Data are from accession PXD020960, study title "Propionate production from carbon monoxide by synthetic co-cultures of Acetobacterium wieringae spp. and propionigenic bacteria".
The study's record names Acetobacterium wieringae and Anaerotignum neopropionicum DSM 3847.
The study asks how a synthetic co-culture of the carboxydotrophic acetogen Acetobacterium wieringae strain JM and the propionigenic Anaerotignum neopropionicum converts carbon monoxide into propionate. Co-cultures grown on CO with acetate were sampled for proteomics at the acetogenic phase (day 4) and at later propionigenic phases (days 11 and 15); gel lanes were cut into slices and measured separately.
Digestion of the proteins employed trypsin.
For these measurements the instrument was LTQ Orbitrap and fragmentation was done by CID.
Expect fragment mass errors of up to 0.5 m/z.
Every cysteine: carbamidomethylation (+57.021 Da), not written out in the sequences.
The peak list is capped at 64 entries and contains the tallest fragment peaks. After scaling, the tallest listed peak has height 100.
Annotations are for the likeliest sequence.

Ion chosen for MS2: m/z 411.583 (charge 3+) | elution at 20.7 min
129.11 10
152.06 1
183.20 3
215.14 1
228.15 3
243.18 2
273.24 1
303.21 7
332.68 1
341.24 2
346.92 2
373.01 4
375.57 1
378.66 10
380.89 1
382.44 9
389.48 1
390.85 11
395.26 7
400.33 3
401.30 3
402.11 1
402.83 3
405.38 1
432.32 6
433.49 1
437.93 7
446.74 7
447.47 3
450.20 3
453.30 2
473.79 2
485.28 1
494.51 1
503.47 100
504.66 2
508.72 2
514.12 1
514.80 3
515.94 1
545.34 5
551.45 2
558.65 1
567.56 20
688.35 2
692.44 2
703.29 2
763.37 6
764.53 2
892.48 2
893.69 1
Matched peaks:
303.21 y2 +KR
432.32 y3 +E
545.34 y4 +I
692.44 y5 +F
763.37 y6 +A
382.44 y6++
892.48 y7 +E
446.74 y7++
503.47 y8++ +I
567.56 y9++ +K
378.66 y9+++
228.15 b2 +VK
688.35 b6
437.93 y7-H2O++
433.49 y3 iso1
764.53 y6 iso1
Candidate: VKIEAFIEKR
Chance of being right: 0.99
Explained intensity: 69%
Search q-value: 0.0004
Protein's organism: Acetobacterium wieringae
Observed mass: 1231.727 Da
Order not shown by the fragments: K9-R10